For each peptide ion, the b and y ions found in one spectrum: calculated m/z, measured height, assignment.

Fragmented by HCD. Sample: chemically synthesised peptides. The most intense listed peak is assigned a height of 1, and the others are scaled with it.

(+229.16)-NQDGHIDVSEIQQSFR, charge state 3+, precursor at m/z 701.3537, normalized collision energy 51
[
175.119; I=0.21 [y1+]
322.187; I=0.05 [y2+]
344.213; I=0.32 [b1+]
391.193; I=0.10 [b5++]
409.219; I=0.04 [y3+]
472.272; I=0.25 [b2+]
505.249; I=0.07 [b7++]
537.278; I=0.03 [y4+]
587.299; I=1.00 [b3+]
644.320; I=0.79 [b4+]
665.337; I=0.03 [y5+]
778.421; I=0.04 [y6+]
781.379; I=0.06 [b5+]
994.495; I=0.02 [y8+]
1093.564; I=0.02 [y9+]
1208.591; I=0.01 [y10+]
]

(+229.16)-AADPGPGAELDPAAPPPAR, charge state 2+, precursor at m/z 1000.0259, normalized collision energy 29
[
175.119; I=0.03 [y1+]
301.207; I=0.07 [b1+]
372.244; I=0.08 [b2+]
440.262; I=0.02 [y4+]
487.271; I=0.96 [b3+]
537.314; I=0.18 [y5+]
584.324; I=0.01 [b4+]
608.352; I=0.02 [y6+]
641.346; I=0.05 [b5+]
756.894; I=0.03 [y16++]
776.441; I=1.00 [y8+]
795.420; I=0.01 [b7+]
866.457; I=0.02 [b8+]
891.468; I=0.02 [y9+]
995.500; I=0.03 [b9+]
1004.552; I=0.03 [y10+]
1108.584; I=0.02 [b10+]
1133.595; I=0.01 [y11+]
1204.632; I=0.01 [y12+]
1223.611; I=0.40 [b11+]
1358.706; I=0.04 [y14+]
1391.700; I=0.02 [b13+]
1415.728; I=0.03 [y15+]
1462.738; I=0.07 [b14+]
1512.781; I=0.57 [y16+]
1627.807; I=0.02 [y17+]
1698.845; I=0.02 [y18+]
]

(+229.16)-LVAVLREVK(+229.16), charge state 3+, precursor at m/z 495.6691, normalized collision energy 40
[
343.254; I=0.36 [b1+]
376.276; I=0.56 [y1+]
380.748; I=0.04 [y4++]
437.290; I=0.03 [y5++]
441.310; I=0.17 [b6++]
442.323; I=0.44 [b2+]
475.344; I=0.41 [y2+]
486.824; I=0.04 [y6++]
505.832; I=0.09 [b7++]
513.360; I=1.00 [b3+]
522.342; I=0.11 [y7++]
555.366; I=0.04 [b8++]
571.877; I=0.29 [y8++]
604.387; I=0.46 [y3+]
612.428; I=0.69 [b4+]
725.512; I=0.14 [b5+]
760.488; I=0.02 [y4+]
873.572; I=0.03 [y5+]
972.640; I=0.05 [y6+]
1142.746; I=0.03 [y8+]
]

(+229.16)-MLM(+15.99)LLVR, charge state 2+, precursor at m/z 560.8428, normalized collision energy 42
[
175.119; I=1.00 [y1+]
274.187; I=0.05 [y2+]
361.211; I=0.26 [b1+]
387.271; I=0.04 [y3+]
474.295; I=0.25 [b2+]
500.355; I=0.09 [y4+]
621.330; I=0.17 [b3+]
734.414; I=0.12 [b4+]
847.498; I=0.02 [b5+]
]

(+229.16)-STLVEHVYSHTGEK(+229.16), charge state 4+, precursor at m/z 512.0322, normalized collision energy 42
[
317.202; I=0.12 [b1+]
376.276; I=0.76 [y1+]
400.727; I=0.04 [y5++]
418.250; I=0.64 [b2+]
444.243; I=0.04 [y6++]
448.756; I=0.71 [b6++]
498.290; I=0.15 [b7++]
505.318; I=0.21 [y2+]
525.775; I=0.06 [y7++]
531.334; I=1.00 [b3+]
562.340; I=0.78 [y3+]
575.309; I=0.05 [y8++]
579.821; I=0.05 [b8++]
630.402; I=0.48 [b4+]
663.387; I=0.52 [y4+]
759.445; I=0.79 [b5+]
800.446; I=0.07 [y5+]
887.478; I=0.05 [y6+]
1050.542; I=0.04 [y7+]
]

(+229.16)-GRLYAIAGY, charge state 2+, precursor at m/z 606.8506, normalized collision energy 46
[
182.081; I=1.00 [y1+]
239.103; I=0.48 [y2+]
287.192; I=0.10 [b1+]
360.224; I=0.38 [b4++]
395.742; I=0.50 [b5++]
443.293; I=0.40 [b2+]
452.284; I=0.16 [b6++]
556.377; I=0.12 [b3+]
719.440; I=0.64 [b4+]
790.477; I=0.52 [b5+]
903.561; I=0.08 [b6+]
]

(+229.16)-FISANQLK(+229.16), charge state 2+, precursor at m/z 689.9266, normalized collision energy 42
[
376.276; I=0.55 [y1+]
377.239; I=1.00 [b1+]
489.360; I=0.27 [y2+]
490.323; I=0.37 [b2+]
577.355; I=0.33 [b3+]
617.418; I=0.12 [y3+]
648.392; I=0.19 [b4+]
731.461; I=0.11 [y4+]
762.435; I=0.21 [b5+]
802.498; I=0.10 [y5+]
889.530; I=0.19 [y6+]
890.493; I=0.21 [b6+]
1002.615; I=0.08 [y7+]
1003.577; I=0.08 [b7+]
]